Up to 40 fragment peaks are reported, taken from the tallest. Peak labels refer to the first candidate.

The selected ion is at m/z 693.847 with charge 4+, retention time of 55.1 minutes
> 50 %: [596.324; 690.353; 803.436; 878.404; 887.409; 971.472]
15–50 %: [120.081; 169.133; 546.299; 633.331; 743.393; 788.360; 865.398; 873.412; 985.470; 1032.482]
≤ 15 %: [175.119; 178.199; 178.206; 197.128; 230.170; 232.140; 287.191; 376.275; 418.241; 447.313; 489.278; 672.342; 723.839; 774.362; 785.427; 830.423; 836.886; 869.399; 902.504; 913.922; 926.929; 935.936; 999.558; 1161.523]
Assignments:
120.08	immonium F
169.13	PV-CO internal
175.12	y(1)
197.13	PV internal
230.17	whole tag
232.14	y(2)
287.19	b(1)
418.24	y(4)
489.28	y(5)
546.30	y(6)
596.32	b(4)
633.33	y(7)
672.34	y(8)-H2O
690.35	y(8)
723.84	b(11)²⁺
743.39	b(5)
785.43	y(9)-H2O
788.36	b(12)²⁺
803.44	y(9)
830.42	b(6)
836.89	b(13)²⁺
878.40	b(14)-H2O²⁺
887.41	b(14)²⁺
902.50	y(10)
926.93	b(15)-H2O²⁺
935.94	b(15)²⁺
985.47	b(16)²⁺
999.56	y(11)
1032.48	b(8)
1161.52	b(9)
Ranked matches:
1) (tmt)-GPPDFSSDEEREPTPVLGSGASVGR 99%
PTMs: a TMT 6/10/11-plex tag on the N-terminus; Share of listed intensity explained: 79%; Bonds covered: 19 of 24; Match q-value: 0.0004; Protein match: Lamina-associated polypeptide 2, isoforms alpha/zeta (Tmpo, Q61033); Stretches of unproven order: P2-D4, S7-D8, E10-R11, S22-V23

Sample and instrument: Source species: Mus musculus. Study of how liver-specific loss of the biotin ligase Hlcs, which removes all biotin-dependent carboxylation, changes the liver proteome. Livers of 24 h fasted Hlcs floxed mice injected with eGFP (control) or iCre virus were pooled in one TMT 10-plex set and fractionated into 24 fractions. Experimental condition: run type: fraction series; material: liver; genotype: Hlcs floxed; time: 24 h fasted; tmt mix: eGFP-injected control and iCre-injected Hlcs liver knockout; fraction: 21. Digestion enzyme: trypsin. Instrument: Orbitrap Fusion Lumos; fragmentation: HCD.